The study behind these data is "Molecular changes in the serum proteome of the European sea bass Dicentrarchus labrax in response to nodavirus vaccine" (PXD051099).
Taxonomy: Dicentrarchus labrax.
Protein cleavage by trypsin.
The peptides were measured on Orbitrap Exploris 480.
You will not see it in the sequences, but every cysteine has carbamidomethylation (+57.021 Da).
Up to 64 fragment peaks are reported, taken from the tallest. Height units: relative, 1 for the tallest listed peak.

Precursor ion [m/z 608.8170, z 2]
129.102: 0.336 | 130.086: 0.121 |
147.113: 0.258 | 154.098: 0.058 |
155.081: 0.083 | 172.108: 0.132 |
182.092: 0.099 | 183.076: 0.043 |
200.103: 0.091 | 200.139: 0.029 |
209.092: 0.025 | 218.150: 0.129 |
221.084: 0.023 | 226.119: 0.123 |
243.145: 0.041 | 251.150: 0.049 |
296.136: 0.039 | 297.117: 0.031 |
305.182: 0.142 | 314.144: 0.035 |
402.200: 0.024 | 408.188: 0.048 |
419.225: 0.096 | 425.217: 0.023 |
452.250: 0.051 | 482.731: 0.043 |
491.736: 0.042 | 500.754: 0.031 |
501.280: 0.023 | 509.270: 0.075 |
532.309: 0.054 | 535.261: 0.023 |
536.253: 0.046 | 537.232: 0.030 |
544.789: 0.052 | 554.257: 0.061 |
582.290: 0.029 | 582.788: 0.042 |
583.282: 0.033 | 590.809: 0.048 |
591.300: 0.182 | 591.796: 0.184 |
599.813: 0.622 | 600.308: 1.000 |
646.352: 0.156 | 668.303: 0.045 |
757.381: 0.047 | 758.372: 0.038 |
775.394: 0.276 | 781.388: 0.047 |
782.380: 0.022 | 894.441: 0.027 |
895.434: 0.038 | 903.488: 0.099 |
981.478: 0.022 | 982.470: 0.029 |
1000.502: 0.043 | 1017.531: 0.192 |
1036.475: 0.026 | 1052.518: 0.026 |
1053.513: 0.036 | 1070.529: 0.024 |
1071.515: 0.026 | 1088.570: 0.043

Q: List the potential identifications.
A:
  QANKENLNSAK (99%)

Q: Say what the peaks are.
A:
y1-18	129.10
y1-17	130.09
y1	147.11
a2	172.11
b2-18	182.09
b2-17	183.08
b2	200.10
y2-18	200.14
y2	218.15
internal NK	243.15
b3-18	296.14
b3-17	297.12
y3	305.18
b3	314.14
y4-17	402.20
y4	419.23
b4-17	425.22
y8^2	452.25
b9-17^2	491.74
y9-17^2	500.75
y9^2	509.27
y5	532.31
y10^2	544.79
b5-17	554.26
prec-18^2	599.81
prec-17^2	600.31
y6	646.35
b6-17	668.30
y7-18	757.38
y7-17	758.37
y7	775.39
b7-17	781.39
b8-18	894.44
b8-17	895.43
y8	903.49
b9-18	981.48
y9-17	1000.50
y9	1017.53
b10-18	1052.52
b10	1070.53
y10	1088.57

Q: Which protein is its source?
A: Inter-alpha-trypsin inhibitor heavy chain 3b, tandem duplicate 1 (LOC127372346, A0A8P4KPX1), residues 322 to 332.

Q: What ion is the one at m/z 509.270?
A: For m/z 509.270, the assignment is y9^2: the last 9 residues (NKENLNSAK), charge 2+.